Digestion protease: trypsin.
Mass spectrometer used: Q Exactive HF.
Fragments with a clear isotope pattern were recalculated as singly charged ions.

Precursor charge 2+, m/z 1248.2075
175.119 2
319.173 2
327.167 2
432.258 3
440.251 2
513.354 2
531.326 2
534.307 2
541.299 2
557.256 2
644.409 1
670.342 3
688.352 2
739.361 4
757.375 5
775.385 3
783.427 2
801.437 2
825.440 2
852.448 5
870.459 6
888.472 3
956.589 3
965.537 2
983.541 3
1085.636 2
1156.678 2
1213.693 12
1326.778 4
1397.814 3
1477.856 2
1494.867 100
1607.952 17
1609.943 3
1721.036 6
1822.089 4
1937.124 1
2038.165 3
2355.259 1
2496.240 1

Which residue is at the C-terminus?
R, that is, arginine.

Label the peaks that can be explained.
175.119 [y1]; 319.173 [y3]; 432.258 [y4]; 531.326 [y5]; 644.409 [y6]; 956.589 [y9]; 1085.636 [y10]; 1156.678 [y11]; 1213.693 [y12]; 1326.778 [y13]; 1397.814 [y14]; 1494.867 [y15]; 1607.952 [y16]; 1721.036 [y17]; 1822.089 [y18]; 1937.124 [y19]; 2038.165 [y20]; 775.385 [b8]; 888.472 [b9]; 327.167 [b4-H2O]; 440.251 [b5-H2O]; 541.299 [b6-H2O]; 757.375 [b8-H2O]; 870.459 [b9-H2O]; 983.541 [b10-H2O]

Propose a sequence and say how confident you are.
SLSGLTDTLLPALGAEAQLLVLGSR (firm, 99%)

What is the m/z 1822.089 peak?
The ion y18 accounts for m/z 1822.089: the last 18 residues (TLLPALGAEAQLLVLGSR), charge 1+.

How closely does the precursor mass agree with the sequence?
The mass error is -0.1 ppm, as the calculated m/z is 1248.2076.

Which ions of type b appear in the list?
b8 and b9.

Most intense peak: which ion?
m/z 1494.867 corresponds to y15, i.e. the last 15 residues (PALGAEAQLLVLGSR), charge 1+.